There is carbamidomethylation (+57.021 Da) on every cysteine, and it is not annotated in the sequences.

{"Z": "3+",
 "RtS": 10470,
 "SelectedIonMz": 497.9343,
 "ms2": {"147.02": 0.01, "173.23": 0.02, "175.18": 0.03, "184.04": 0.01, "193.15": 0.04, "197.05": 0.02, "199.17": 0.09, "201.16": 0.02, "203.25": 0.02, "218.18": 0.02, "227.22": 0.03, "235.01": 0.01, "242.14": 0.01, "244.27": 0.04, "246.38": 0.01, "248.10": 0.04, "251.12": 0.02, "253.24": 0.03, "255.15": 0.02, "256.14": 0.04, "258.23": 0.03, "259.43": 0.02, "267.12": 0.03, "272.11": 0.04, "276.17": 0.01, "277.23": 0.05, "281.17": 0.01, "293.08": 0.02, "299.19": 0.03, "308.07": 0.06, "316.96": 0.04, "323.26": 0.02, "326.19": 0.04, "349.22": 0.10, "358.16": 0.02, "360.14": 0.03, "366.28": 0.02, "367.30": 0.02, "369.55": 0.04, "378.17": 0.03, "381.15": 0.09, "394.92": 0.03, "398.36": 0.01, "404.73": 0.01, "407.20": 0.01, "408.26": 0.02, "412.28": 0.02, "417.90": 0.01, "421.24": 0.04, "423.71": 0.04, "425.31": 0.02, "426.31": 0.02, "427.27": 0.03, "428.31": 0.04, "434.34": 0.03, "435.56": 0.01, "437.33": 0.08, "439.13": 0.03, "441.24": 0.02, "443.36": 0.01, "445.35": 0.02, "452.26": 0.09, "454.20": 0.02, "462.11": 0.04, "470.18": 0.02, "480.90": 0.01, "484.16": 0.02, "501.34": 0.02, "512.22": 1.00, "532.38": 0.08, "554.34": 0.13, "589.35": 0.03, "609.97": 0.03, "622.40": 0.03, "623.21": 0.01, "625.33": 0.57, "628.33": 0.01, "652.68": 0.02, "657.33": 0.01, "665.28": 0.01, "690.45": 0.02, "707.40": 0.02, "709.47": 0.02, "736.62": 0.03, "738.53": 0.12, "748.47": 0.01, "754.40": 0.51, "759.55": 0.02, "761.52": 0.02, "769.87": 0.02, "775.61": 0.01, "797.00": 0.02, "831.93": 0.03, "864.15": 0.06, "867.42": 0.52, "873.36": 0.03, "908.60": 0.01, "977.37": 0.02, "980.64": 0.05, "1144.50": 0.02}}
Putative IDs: {"LPDDLAELIYMAK": "99%"}
Chemical formula: C68H110N14O21S
Matched intensity: 55%
Bond coverage: 5 of 12
Peak identities:
349.22	y3 +MAK
512.22	y4 +Y
738.53	y6 +LI
326.19	b3 +LPD
554.34	b5 +DL
754.40	b7 +AE
980.64	b9 +LI
193.15	b2-H2O
625.33	y5 or b6
867.42	b8 or y7

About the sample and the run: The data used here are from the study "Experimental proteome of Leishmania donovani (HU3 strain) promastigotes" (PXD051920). Biological source: Leishmania donovani. Recorded for this sample: strain: HU3; material: promastigote cells; time: mid-logarithmic growth phase; medium: RPMI with 10% fetal bovine serum and hemin. Peptides were produced with trypsin as the protease. What were the spectra measured on? LTQ Orbitrap Velos. Fragment masses are of low resolution, good to about 0.5 m/z.